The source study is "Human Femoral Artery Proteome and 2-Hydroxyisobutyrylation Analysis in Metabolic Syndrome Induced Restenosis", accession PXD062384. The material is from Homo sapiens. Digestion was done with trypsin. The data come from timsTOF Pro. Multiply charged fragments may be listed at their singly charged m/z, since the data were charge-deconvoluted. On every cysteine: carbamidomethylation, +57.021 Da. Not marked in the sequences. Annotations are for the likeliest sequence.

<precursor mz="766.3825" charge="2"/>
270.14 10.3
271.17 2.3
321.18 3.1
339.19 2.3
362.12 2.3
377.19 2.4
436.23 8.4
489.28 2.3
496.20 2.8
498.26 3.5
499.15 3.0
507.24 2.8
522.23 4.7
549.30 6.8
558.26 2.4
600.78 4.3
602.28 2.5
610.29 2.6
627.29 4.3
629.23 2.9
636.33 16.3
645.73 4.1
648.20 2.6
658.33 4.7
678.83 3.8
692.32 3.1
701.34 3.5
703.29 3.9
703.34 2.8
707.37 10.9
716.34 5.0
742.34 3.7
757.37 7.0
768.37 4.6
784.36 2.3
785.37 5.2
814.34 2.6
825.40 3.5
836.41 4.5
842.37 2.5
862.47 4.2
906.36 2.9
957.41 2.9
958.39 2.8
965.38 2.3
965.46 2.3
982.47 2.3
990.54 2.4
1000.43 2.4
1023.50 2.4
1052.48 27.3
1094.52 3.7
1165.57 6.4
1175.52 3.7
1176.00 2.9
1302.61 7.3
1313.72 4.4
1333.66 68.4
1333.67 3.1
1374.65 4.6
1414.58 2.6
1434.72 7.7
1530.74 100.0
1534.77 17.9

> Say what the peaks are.
549.30 → y5
636.33 → y6
707.37 → y7
836.41 → y8
965.46 → y9
1052.48 → y10
1165.57 → y11
1333.66 → y13
825.40 → b8
610.29 → y12-NH3++
658.33 → y13-H2O++
757.37 → prec-H2O++
270.14 → internal-TPA
498.26 → internal-PALSE

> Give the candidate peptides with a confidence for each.
PTPALSEEASSSSIR (prob. 0.99)

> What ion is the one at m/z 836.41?
That peak, m/z 836.41, is y8: the last 8 residues (EASSSSIR), charge 1+.

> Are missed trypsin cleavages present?
None were missed.

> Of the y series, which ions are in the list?
y5, y6, y7, y8, y9, y10, y11 and y13.

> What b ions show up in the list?
b8.